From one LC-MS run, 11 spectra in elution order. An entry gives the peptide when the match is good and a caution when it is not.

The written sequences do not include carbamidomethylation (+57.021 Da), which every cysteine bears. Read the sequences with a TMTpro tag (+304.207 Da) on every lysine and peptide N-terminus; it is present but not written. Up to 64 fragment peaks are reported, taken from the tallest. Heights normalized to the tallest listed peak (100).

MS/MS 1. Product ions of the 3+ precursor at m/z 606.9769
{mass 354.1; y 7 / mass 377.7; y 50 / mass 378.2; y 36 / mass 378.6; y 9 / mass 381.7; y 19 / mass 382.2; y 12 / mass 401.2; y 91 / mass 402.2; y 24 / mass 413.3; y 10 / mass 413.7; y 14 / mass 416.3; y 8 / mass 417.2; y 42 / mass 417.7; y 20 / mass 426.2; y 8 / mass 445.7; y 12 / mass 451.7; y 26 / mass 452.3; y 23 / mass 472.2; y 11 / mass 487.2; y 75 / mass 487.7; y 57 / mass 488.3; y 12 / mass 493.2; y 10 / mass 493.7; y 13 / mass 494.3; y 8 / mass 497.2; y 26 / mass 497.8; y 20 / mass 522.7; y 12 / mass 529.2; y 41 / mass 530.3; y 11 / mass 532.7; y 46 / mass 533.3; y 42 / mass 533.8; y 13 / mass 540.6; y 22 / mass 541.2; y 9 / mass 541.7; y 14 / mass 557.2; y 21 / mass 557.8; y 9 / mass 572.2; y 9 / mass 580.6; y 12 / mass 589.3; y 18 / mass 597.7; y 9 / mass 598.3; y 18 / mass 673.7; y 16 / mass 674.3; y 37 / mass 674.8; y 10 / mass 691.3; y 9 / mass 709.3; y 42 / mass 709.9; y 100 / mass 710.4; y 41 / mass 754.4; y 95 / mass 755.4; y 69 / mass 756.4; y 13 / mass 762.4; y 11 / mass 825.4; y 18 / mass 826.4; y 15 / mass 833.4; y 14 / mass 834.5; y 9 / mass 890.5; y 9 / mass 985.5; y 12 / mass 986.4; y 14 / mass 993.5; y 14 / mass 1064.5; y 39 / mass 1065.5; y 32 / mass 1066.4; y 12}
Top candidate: VTGEAACAPQGAPER selected as M+1
Certainty: 0.99
Also possible: none close
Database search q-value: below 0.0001
Fragment matches: 401.2 -> y_3, 472.2 -> y_4, 529.2 -> y_5, 754.4 -> y_7, 377.7 -> y_7(2+), 825.4 -> y_8, 413.3 -> y_8(2+), 985.5 -> y_9, 493.7 -> y_9(2+), 691.3 -> b_4, 762.4 -> b_5, 833.4 -> b_6, 993.5 -> b_7, 497.2 -> b_7(2+), 1064.5 -> b_8, 532.7 -> b_8(2+), 674.3 -> b_11(2+), 709.3 -> b_12(2+), 402.2 -> y_3 isotope, 530.3 -> y_5 isotope, 834.5 -> b_6 isotope, 1065.5 -> b_8 isotope

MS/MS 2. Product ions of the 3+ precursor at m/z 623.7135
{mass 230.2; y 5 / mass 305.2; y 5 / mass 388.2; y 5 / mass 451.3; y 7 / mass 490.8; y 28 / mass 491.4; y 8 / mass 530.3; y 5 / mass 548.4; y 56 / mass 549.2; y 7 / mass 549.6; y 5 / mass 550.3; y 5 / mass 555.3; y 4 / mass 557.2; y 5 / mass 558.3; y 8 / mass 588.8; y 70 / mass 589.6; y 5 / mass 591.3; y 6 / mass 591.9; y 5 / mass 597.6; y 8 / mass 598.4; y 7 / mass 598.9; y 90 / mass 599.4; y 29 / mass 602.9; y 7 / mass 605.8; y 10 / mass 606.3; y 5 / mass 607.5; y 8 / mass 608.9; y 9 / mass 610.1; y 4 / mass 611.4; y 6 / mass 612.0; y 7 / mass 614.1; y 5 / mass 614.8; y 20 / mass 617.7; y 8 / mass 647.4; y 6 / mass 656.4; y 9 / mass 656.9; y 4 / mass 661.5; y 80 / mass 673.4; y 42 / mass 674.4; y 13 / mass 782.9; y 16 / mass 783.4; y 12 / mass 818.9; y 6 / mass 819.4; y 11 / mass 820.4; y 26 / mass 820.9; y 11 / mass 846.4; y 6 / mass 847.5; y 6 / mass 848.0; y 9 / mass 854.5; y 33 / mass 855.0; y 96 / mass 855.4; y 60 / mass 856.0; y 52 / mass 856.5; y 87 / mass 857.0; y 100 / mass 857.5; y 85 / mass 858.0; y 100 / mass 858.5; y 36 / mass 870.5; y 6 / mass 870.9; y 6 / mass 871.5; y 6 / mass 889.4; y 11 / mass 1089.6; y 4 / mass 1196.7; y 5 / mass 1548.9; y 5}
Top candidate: PGVDSEKPK
Certainty: 0.99
Also possible: none close
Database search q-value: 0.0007
Fragment matches: 451.3 -> y_1, 548.4 -> y_2, 490.8 -> y_3(2+), 555.3 -> y_4(2+), 1196.7 -> y_5, 598.9 -> y_5(2+), 656.4 -> y_6(2+), 558.3 -> b_3, 673.4 -> b_4, 889.4 -> b_6, 661.5 -> b_7(2+), 647.4 -> y_6-18(2+), 871.5 -> b_6-18, 617.7 -> precursor-18(3+), 549.2 -> y_2 isotope, 674.4 -> b_4 isotope

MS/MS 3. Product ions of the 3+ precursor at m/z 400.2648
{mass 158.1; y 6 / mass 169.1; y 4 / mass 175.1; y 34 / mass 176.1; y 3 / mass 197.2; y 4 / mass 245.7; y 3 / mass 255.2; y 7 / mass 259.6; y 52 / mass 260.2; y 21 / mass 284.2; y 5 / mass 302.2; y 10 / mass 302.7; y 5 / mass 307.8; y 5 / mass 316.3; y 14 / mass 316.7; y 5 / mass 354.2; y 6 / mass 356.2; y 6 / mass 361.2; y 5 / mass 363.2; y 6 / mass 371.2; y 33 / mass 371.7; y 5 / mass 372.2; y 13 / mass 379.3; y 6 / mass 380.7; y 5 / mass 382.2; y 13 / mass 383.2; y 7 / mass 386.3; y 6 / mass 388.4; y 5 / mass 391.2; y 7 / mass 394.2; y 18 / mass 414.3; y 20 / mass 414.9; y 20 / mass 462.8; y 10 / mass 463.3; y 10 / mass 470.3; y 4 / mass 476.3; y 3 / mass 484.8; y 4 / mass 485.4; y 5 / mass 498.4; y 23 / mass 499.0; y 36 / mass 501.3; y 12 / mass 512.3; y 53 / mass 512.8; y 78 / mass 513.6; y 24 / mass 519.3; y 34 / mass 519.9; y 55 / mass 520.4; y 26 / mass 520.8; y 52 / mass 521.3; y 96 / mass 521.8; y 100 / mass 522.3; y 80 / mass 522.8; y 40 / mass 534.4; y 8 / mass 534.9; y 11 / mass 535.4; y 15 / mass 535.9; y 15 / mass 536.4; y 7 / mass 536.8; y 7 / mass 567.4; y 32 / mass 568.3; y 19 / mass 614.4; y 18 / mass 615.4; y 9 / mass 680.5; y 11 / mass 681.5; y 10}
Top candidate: GRLPVPVR selected as M+1
Certainty: 0.99
Also possible: none close
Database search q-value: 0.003
Fragment matches: 175.1 -> y_1, 371.2 -> y_3, 470.3 -> y_4, 567.4 -> y_5, 284.2 -> y_5(2+), 680.5 -> y_6, 259.6 -> b_2(2+), 316.3 -> b_3(2+), 414.3 -> b_5(2+), 462.8 -> b_6(2+), 512.3 -> b_7(2+), 158.1 -> y_1-17, 501.3 -> b_2-17, 614.4 -> b_3-17, 394.2 -> precursor-18(3+), 615.4 -> b_3-17 isotope

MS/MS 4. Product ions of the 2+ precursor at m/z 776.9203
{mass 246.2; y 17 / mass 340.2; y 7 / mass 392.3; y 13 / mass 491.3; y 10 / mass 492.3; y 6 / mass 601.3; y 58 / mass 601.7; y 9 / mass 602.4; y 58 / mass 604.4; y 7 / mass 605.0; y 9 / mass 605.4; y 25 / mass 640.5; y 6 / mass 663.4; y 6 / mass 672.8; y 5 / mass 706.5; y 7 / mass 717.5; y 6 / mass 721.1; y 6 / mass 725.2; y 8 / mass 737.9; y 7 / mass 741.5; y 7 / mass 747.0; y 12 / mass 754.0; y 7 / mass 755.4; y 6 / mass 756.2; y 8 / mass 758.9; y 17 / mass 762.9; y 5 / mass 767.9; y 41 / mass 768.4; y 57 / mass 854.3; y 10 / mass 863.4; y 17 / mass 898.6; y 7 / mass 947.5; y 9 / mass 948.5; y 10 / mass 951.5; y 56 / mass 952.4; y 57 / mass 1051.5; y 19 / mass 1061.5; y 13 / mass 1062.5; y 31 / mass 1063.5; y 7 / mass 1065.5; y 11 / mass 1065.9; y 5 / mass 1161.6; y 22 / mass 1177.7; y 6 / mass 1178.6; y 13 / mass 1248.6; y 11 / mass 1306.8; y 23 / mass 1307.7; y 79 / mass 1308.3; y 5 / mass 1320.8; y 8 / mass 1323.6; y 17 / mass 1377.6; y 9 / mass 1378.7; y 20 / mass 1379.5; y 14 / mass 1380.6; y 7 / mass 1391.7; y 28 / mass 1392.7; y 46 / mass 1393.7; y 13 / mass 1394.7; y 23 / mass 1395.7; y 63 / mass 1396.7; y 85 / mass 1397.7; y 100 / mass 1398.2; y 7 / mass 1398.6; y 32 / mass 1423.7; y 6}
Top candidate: SVNGSSDILEAR selected as M+1
Certainty: 0.90
Also possible: SVN[Deamidated]GSSDILEAR 0.10
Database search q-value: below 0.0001
Fragment matches for the leading candidate: 246.2 -> y_2, 601.3 -> y_5, 947.5 -> y_9, 1061.5 -> y_10, 392.3 -> b_1, 491.3 -> b_2, 605.4 -> b_3, 951.5 -> b_7, 1177.7 -> b_9, 1306.8 -> b_10, 1377.6 -> b_11, 768.4 -> precursor-17(2+)

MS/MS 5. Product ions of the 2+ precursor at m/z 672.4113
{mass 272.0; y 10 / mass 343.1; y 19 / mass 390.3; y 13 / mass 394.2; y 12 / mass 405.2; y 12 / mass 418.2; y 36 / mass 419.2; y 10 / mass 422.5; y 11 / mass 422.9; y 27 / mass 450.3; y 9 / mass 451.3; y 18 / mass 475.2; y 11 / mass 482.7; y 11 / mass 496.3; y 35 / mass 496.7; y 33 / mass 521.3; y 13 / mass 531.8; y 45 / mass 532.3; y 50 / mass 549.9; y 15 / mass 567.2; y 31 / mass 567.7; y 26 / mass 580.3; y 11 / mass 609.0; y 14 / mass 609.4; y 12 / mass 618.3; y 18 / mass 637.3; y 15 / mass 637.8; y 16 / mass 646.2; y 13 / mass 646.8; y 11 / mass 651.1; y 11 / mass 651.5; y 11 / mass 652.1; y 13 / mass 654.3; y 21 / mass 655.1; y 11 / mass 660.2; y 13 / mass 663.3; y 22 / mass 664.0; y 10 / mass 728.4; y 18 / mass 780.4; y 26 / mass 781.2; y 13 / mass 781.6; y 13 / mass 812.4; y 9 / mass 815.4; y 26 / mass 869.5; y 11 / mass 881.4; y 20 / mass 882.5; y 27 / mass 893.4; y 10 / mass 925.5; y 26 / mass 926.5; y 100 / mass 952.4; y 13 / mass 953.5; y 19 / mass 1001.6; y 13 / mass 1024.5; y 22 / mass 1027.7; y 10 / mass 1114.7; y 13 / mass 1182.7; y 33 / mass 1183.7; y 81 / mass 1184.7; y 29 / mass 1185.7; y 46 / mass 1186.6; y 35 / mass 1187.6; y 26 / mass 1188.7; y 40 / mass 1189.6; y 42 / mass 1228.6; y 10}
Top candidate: IGGPVVAQ[Deamidated]AAR
Certainty: 0.15
Also possible: IGGPVVAQAAR selected as M+1 0.10; none of these 0.75
Fragment matches for the leading candidate: 812.4 -> y_8, 869.5 -> y_9, 926.5 -> y_10, 418.2 -> b_1, 475.2 -> b_2, 532.3 -> b_3, 728.4 -> b_5, 1027.7 -> b_8, 390.3 -> a_1, 663.3 -> precursor-18(2+), 419.2 -> b_1 isotope

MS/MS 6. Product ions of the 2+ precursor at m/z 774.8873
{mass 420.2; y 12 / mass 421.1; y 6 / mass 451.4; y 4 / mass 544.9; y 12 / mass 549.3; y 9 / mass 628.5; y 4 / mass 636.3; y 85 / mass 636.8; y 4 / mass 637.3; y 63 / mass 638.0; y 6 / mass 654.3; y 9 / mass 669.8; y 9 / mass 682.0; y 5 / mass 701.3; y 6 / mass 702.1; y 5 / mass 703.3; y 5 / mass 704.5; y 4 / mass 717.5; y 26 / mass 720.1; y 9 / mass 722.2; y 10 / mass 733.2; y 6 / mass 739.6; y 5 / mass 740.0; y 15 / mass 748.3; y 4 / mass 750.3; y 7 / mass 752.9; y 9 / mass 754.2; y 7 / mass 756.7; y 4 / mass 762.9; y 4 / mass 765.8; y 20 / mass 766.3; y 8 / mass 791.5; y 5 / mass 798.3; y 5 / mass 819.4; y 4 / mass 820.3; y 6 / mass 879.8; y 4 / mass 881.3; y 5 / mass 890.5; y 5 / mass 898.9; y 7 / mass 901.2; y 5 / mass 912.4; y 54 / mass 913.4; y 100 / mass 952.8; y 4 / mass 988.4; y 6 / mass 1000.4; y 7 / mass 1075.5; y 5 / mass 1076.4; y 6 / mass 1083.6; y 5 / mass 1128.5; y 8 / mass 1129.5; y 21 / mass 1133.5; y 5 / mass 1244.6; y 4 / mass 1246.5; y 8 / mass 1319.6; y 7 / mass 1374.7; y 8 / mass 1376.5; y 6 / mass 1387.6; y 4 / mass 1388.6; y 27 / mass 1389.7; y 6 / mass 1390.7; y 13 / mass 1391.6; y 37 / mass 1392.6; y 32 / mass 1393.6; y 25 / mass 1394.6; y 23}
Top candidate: DETFDYGLQR selected as M+1
Certainty: 0.90
Also possible: none close
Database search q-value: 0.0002
Fragment matches: 636.3 -> y_5, 1128.5 -> y_9, 420.2 -> b_1, 549.3 -> b_2, 912.4 -> b_5, 1075.5 -> b_6

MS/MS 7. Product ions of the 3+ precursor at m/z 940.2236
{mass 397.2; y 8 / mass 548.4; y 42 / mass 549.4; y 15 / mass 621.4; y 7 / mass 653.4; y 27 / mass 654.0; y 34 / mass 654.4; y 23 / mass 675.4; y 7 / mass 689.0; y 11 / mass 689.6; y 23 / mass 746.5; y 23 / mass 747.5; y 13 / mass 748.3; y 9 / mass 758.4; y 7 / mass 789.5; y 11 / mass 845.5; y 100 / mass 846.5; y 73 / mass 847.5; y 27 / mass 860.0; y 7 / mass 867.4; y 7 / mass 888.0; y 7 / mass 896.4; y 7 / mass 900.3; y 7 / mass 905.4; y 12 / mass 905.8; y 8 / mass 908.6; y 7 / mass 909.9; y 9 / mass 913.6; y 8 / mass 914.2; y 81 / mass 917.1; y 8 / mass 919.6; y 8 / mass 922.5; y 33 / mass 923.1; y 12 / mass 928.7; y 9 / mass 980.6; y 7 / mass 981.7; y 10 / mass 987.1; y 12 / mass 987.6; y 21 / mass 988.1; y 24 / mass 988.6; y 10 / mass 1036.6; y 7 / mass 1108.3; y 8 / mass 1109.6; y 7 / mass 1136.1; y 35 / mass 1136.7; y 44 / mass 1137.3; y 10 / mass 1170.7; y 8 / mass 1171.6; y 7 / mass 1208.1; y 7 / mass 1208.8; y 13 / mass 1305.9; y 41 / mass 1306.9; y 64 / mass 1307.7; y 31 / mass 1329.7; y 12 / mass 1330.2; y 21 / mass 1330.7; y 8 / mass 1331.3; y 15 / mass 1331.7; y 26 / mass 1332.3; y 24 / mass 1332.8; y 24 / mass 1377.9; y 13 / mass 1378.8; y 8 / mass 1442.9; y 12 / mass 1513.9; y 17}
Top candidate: VAEAAVPEVAAEAPVEKPK selected as M+1
Certainty: 0.99
Also possible: none close
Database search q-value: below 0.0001
Fragment matches: 548.4 -> y_2, 980.6 -> y_3, 1109.6 -> y_4, 1208.8 -> y_5, 1305.9 -> y_6, 653.4 -> y_6(2+), 689.0 -> y_7(2+), 789.5 -> y_9(2+), 987.1 -> y_13(2+), 1036.6 -> y_14(2+), 1208.1 -> y_18(2+), 675.4 -> b_4, 746.5 -> b_5, 845.5 -> b_6, 1170.7 -> b_9, 621.4 -> b_10(2+), 919.6 -> b_16(2+), 1136.1 -> b_17(2+), 549.4 -> y_2 isotope, 747.5 -> b_5 isotope, 1171.6 -> b_9 isotope

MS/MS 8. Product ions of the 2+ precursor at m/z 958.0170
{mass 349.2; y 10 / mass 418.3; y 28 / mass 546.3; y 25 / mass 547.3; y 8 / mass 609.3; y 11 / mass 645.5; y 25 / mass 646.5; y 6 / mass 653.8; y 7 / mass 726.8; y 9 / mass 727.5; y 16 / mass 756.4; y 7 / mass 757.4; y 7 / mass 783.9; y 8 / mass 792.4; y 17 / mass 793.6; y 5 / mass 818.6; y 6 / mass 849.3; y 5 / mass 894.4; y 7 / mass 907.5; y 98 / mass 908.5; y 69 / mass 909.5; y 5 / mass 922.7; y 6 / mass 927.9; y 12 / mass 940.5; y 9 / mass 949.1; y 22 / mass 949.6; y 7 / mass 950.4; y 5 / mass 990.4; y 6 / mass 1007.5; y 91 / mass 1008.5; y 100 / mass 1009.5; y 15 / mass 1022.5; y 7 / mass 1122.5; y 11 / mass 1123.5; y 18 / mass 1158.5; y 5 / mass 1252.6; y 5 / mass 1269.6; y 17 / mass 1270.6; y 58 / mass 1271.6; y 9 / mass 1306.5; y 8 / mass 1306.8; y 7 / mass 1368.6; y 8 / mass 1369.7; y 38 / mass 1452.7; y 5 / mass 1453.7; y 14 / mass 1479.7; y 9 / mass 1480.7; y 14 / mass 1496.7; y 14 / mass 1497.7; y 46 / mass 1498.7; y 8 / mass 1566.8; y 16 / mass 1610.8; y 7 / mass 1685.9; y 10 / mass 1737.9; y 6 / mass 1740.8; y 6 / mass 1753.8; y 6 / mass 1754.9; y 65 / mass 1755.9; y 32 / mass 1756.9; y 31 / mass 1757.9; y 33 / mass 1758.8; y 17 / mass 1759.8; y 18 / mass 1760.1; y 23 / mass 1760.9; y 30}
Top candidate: LQVFDGGHFFISSR selected as M+1
Certainty: 0.95
Also possible: none close
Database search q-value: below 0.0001
Fragment matches: 349.2 -> y_3, 609.3 -> y_5, 756.4 -> y_6, 1007.5 -> y_9, 1122.5 -> y_10, 1269.6 -> y_11, 1368.6 -> y_12, 1496.7 -> y_13, 418.3 -> b_1, 546.3 -> b_2, 645.5 -> b_3, 792.4 -> b_4, 907.5 -> b_5, 1158.5 -> b_8, 1452.7 -> b_10, 726.8 -> b_10(2+), 990.4 -> y_9-17, 1252.6 -> y_11-17, 1479.7 -> y_13-17, 547.3 -> b_2 isotope, 646.5 -> b_3 isotope, 793.6 -> b_4 isotope, 908.5 -> b_5 isotope

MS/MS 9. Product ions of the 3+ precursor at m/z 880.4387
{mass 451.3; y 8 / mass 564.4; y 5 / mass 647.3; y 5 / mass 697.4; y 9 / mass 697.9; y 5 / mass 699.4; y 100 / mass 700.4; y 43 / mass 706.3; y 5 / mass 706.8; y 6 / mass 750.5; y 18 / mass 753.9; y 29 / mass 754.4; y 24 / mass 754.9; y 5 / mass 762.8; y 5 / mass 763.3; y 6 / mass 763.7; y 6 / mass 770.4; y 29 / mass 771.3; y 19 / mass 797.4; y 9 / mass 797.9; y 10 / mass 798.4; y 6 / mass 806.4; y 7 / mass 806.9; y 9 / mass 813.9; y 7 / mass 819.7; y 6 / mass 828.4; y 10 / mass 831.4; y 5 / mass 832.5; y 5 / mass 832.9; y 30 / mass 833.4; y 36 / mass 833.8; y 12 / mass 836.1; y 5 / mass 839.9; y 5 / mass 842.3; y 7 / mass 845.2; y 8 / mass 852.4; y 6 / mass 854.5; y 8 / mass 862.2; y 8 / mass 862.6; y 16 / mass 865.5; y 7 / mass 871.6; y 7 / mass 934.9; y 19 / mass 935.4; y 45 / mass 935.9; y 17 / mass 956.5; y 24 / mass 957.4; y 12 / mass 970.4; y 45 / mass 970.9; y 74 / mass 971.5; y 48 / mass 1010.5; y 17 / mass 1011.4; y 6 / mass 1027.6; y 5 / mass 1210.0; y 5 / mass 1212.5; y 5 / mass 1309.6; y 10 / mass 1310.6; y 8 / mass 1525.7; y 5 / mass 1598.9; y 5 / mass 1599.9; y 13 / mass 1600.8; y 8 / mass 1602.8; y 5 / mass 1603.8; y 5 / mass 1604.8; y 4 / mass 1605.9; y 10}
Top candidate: TFLEDGDEVTLSAWAPGPDGTR selected as M+1
Certainty: 0.90
Also possible: none close
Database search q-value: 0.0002
Fragment matches: 699.4 -> y_7, 770.4 -> y_8, 956.5 -> y_9, 1027.6 -> y_10, 762.8 -> b_11(2+), 806.9 -> b_12(2+), 935.4 -> b_14(2+), 970.9 -> b_15(2+), 753.9 -> b_11-18(2+), 797.4 -> b_12-18(2+), 833.4 -> b_13-18(2+), 1010.5 -> y_10-17 or b_16-18(2+), 700.4 -> y_7 isotope, 957.4 -> y_9 isotope

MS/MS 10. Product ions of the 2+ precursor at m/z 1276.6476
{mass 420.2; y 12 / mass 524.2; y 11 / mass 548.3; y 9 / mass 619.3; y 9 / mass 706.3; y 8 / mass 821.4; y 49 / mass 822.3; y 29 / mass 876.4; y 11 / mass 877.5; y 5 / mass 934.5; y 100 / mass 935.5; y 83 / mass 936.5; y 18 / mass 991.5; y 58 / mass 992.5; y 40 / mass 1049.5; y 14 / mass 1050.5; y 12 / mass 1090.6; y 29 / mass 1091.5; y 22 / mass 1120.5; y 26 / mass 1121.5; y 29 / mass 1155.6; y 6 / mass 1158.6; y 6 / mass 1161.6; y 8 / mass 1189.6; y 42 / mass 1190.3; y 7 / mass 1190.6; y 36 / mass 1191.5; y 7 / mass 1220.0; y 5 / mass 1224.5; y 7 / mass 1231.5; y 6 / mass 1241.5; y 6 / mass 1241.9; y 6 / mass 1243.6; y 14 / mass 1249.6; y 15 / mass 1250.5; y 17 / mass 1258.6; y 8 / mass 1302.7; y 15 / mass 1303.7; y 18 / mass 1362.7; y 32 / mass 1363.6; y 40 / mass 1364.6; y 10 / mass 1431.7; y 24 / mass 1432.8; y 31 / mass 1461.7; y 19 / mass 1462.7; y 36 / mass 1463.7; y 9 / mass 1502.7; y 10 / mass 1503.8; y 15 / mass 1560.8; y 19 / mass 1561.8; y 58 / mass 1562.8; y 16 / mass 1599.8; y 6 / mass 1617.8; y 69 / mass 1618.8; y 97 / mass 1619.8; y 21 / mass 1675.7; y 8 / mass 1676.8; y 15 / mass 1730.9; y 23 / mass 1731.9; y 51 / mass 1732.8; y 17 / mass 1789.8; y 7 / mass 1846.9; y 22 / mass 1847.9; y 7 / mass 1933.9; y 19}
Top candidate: DQASGLDVVLEADLPAEAYDR selected as M+1
Certainty: 0.99
Also possible: none close
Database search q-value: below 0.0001
Fragment matches: 524.2 -> y_4, 821.4 -> y_7, 934.5 -> y_8, 1049.5 -> y_9, 1120.5 -> y_10, 1249.6 -> y_11, 1362.7 -> y_12, 1461.7 -> y_13, 1560.8 -> y_14, 1675.7 -> y_15, 420.2 -> b_1, 548.3 -> b_2, 619.3 -> b_3, 706.3 -> b_4, 876.4 -> b_6, 991.5 -> b_7, 1090.6 -> b_8, 1189.6 -> b_9, 1302.7 -> b_10, 1431.7 -> b_11, 1502.7 -> b_12, 1617.8 -> b_13, 1730.9 -> b_14, 1231.5 -> y_11-18, 1599.8 -> b_13-18, 1161.6 -> a_9, 822.3 -> y_7 isotope, 877.5 -> b_6 isotope, 992.5 -> b_7 isotope, 1050.5 -> y_9 isotope, 1091.5 -> b_8 isotope

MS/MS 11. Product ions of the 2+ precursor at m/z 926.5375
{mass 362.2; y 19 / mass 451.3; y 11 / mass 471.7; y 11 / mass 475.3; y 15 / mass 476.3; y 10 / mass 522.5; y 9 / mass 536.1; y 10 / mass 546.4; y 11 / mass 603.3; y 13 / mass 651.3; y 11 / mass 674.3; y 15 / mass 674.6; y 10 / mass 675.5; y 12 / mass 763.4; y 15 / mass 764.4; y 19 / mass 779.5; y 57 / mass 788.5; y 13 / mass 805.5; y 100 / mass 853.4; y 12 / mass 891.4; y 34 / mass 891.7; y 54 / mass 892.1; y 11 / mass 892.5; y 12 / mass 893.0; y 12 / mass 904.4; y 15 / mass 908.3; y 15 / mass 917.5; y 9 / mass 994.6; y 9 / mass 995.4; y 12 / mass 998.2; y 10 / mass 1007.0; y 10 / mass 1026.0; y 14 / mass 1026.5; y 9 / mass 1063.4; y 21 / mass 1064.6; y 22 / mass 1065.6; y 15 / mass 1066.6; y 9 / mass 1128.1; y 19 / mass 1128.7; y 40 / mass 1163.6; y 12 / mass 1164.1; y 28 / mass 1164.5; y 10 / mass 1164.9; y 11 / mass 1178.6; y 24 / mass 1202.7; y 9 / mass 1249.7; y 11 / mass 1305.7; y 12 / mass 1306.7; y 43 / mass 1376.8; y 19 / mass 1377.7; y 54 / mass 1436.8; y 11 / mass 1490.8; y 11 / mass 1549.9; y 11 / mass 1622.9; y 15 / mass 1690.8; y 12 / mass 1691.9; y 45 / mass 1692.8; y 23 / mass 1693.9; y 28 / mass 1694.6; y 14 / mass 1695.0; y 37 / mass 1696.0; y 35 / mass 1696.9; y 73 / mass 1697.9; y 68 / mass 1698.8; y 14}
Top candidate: GIAGALATELYAIAGR selected as M+1
Certainty: 0.70
Also possible: none of these 0.30
Fragment matches: 763.4 -> y_7, 1064.6 -> y_10, 1305.7 -> y_13, 1376.8 -> y_14, 362.2 -> b_1, 475.3 -> b_2, 546.4 -> b_3, 603.3 -> b_4, 674.3 -> b_5, 1065.6 -> y_10 isotope

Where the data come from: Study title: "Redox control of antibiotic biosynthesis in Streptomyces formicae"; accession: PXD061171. Material from Streptomyces formicae was analysed. Experimental condition: material: whole-cell biomass; medium: SFM agar; time: 5 days growth. Digestion enzyme: trypsin. The instrument was Orbitrap Eclipse, and the fragmentation method was CID. Fragment masses are of low resolution, good to about 0.5 m/z.